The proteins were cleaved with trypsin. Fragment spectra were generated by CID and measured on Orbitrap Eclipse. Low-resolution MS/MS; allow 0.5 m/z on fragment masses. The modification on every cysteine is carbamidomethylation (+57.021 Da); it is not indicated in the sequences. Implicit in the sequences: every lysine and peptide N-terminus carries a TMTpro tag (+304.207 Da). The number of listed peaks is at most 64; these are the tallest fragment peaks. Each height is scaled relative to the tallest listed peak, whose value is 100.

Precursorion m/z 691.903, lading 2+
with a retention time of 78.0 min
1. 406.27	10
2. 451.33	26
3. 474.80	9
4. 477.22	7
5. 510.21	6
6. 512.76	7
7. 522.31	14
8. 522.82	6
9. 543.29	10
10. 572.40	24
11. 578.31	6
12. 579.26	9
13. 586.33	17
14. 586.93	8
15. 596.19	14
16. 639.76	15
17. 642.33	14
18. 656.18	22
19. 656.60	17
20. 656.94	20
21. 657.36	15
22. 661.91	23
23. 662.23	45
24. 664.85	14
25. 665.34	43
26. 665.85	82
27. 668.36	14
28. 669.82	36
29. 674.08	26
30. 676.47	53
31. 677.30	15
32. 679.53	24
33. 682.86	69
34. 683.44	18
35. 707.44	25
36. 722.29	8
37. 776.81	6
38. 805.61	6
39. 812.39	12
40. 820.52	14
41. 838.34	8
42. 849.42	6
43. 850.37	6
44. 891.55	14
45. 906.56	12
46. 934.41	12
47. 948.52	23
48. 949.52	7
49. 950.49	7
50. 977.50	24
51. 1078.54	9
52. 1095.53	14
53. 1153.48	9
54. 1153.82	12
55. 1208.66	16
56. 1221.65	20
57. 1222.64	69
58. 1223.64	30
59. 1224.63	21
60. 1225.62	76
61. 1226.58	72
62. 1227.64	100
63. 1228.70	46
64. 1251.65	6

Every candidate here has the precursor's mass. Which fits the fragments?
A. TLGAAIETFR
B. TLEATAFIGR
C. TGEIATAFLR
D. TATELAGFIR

Option D. Number of matched b and y ions: 4 for A, 6 for B, 6 for C and 13 for D.

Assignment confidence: 0.99
What each peak is: 682.86 is prec-H2O++ | 676.47 is y6 | 707.44 is b4 | 679.53 is a4 | 977.50 is y9 | 948.52 is b7 | 1208.66 is b9 | 677.30 is y6 iso1 | 891.55 is b6 | 1095.53 is b8 | 820.52 is b5 | 906.56 is y8 | 406.27 is b1 | 949.52 is b7 iso1 | 477.22 is b2 | 805.61 is y7 | 578.31 is b3